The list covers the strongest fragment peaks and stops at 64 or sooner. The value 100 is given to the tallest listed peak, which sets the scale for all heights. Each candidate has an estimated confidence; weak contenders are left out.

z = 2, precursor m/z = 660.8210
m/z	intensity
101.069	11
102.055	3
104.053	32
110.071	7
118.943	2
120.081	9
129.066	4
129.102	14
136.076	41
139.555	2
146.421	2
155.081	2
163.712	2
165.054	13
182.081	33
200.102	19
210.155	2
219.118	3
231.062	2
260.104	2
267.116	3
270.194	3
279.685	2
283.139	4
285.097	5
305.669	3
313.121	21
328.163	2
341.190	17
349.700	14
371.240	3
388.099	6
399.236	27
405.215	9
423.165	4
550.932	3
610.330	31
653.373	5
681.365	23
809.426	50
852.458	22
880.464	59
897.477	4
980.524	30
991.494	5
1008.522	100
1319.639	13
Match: RLEPNAQAQMY (confidence 0.99)
Precursor error: -1.3 ppm
Order not shown by the fragments: R1-L2, P4-N5
What each peak is: 101.069 (Q immonium), 102.055 (E immonium), 104.053 (M immonium), 136.076 (Y immonium), 182.081 (y1), 200.102 (internal AQ), 260.104 (internal QM), 270.194 (b2), 283.139 (internal PNA), 305.669 (b5²⁺), 313.121 (y2), 328.163 (internal QAQ), 341.190 (b6²⁺), 371.240 (a3), 399.236 (b3), 405.215 (b7²⁺), 610.330 (b5), 653.373 (a6), 681.365 (b6), 809.426 (b7), 880.464 (b8), 980.524 (a9), 991.494 (b9-NH3), 1008.522 (b9)

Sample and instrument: The sample material stems from Homo sapiens. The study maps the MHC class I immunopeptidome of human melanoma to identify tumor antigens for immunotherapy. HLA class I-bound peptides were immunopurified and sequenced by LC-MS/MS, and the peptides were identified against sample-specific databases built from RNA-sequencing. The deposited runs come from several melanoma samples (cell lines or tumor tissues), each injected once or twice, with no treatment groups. Conditions of this sample: extract: MHC class I immunoprecipitated peptides. Peptides analyzed as is, no protease digest. Instrument of acquisition: orbitrap.